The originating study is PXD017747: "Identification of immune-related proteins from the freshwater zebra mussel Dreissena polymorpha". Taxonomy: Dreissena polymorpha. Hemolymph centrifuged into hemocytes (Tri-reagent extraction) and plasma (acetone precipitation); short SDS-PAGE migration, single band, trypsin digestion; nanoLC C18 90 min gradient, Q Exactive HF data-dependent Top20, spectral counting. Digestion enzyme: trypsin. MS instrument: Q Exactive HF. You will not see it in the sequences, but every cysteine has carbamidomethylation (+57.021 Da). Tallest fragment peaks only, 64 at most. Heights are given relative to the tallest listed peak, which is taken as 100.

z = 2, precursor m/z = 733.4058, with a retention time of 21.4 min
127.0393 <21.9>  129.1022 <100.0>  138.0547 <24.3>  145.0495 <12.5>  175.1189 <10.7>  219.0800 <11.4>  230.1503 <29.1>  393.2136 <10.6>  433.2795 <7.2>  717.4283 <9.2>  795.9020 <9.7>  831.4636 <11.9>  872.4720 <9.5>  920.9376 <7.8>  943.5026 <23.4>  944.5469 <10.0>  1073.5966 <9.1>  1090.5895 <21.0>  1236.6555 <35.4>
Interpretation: TKYELNGVQTGKK
Certainty: 99%
Modifications: none
Formula: C64H108N18O21
Calculated mass: 1464.7936 Da
Error: +2.3 ppm
Intensity explained: 59%
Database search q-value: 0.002
Source protein: Cystatin domain-containing protein (DPMN_051146, A0A9D4CI23)
Protein positions: 85-97
Precursor neutral mass: 1464.797 Da
Order not shown by the fragments: T1-K2, G7-Q9, T10-K13
Matched peaks: 129.1022 -> y1-H2O+, 230.1503 -> b2+, 393.2136 -> b3+, 433.2795 -> y4+, 717.4283 -> y7+, 831.4636 -> y8+, 944.5469 -> y9+, 1073.5966 -> y10+, 1236.6555 -> y11+